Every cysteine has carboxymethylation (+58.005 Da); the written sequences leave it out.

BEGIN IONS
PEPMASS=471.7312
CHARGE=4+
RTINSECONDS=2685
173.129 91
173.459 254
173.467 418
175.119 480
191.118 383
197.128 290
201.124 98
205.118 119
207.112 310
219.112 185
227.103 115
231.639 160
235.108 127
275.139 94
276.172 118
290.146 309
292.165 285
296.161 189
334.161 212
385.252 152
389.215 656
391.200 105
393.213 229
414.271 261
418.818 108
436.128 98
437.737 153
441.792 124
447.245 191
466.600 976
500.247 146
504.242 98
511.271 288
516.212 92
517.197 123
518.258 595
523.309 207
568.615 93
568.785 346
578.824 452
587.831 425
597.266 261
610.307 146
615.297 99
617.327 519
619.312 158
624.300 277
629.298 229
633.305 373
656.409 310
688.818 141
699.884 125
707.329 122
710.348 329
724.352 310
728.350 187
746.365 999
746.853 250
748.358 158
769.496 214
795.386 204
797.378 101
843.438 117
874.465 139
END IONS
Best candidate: YKTPEEDFKEVEVDR, probability 0.99
Elemental formula: C83H126N20O30 | Theoretical neutral mass: 1882.8949 Da | Precursor mass error: +0.4 ppm | Intensity explained: 43% | Backbone bonds with an ion: 12 of 14 | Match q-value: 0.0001 | Order taken from the database: Y1-K2, P4-E5
Peak assignments: y_1+ +R 175.119 | y_2+ +D 290.146 | y_3+ +V 389.215 | y_4+ +E 518.258 | y_5+ +V 617.327 | y_6+ +E 746.365 | y_7+ +K 874.465 | y_7++ 437.737 | y_8++ +F 511.271 | y_9++ +D 568.785 | y_10++ +E 633.305 | b_2+ +YK 292.165 | b_3+ +T 393.213 | b_5+ +PE 619.312 | b_6+ +E 748.358 | y_4-H2O+ 500.247 | y_6-H2O+ 728.350 | y_10-H2O++ 624.300 | y_11-H2O++ 688.818 | b_2-NH3+ 275.139 | int(PE) 227.103 | int(FK) 276.172 | int(DFK) 391.200

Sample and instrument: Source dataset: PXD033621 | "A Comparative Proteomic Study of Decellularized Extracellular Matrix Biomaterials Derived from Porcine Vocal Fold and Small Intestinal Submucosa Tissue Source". The sample was taken from Sus scrofa. Enzyme: trypsin. Measured on Orbitrap Fusion.